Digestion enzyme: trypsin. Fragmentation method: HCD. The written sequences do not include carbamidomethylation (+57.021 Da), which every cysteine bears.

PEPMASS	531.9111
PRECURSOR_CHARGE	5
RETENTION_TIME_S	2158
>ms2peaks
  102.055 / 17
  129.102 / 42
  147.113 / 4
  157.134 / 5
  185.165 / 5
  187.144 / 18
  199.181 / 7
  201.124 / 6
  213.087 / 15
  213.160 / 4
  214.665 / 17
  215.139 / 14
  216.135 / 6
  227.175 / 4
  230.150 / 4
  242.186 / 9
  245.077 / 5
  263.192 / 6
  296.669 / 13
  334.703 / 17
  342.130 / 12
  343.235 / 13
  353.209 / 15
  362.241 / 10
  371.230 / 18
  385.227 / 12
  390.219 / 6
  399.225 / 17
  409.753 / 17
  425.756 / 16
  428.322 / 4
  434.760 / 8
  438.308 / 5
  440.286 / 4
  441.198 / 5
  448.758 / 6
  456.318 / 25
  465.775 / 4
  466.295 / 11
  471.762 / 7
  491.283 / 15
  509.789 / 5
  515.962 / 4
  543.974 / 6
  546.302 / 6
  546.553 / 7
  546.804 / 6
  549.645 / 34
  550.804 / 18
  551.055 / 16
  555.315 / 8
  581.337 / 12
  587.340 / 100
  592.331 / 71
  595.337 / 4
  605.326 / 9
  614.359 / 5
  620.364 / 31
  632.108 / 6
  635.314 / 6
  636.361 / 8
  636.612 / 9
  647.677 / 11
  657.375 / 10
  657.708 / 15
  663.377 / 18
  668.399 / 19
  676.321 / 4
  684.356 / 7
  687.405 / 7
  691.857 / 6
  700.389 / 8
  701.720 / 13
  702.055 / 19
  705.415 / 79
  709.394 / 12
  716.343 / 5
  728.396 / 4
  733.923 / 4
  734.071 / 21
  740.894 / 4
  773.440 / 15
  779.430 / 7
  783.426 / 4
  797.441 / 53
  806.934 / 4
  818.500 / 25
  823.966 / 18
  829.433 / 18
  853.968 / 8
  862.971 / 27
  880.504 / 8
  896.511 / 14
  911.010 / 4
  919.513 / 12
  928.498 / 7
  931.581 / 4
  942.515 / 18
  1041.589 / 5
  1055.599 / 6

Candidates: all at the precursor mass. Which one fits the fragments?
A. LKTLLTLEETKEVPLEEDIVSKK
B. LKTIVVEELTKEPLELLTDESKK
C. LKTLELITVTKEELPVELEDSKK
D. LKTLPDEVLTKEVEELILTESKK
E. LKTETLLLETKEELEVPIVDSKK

The answer is LKTLPDEVLTKEVEELILTESKK, option D.

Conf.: near certain
Matched peaks:
imm. E: 102.055
y(1)-H2O+: 129.102
y(1)+: 147.113
internal VL-CO: 185.165
internal TL-CO: 187.144
internal LI-CO: 199.181
internal PD: 213.087
internal VL: 213.160
internal TL: 215.139
internal SK: 216.135
internal LI: 227.175
internal KT: 230.150
b(2)+: 242.186
internal DE: 245.077
y(5)++: 296.669
b(6)++: 334.703
internal PDE: 342.130
b(3)+: 343.235
y(6)++: 353.209
y(3)+: 362.241
b(7)-H2O++: 390.219
b(7)++: 399.225
y(7)++: 409.753
a(4)+: 428.322
b(4)-H2O+: 438.308
internal KTLP: 440.286
internal PDEV: 441.198
b(8)++: 448.758
b(4)+: 456.318
y(8)++: 466.295
y(4)+: 491.283
y(13)+++: 515.962
y(14)+++: 549.645
y(15)+++: 587.340
y(5)+: 592.331
y(10)++: 595.337
y(16)+++: 620.364
y(11)-NH3++: 636.361
y(17)+++: 663.377
b(6)+: 668.399
y(6)-H2O+: 687.405
y(12)-H2O++: 700.389
y(18)+++: 701.720
y(18)+++ isotope: 702.055
y(6)+: 705.415
y(12)++: 709.394
b(13)++: 733.923
y(19)+++: 734.071
y(13)++: 773.440
b(7)-H2O+: 779.430
b(7)+: 797.441
y(7)+: 818.500
y(14)++: 823.966
b(15)-H2O++: 853.968
b(15)++: 862.971
y(15)++: 880.504
b(8)+: 896.511
b(16)++: 919.513
y(8)+: 931.581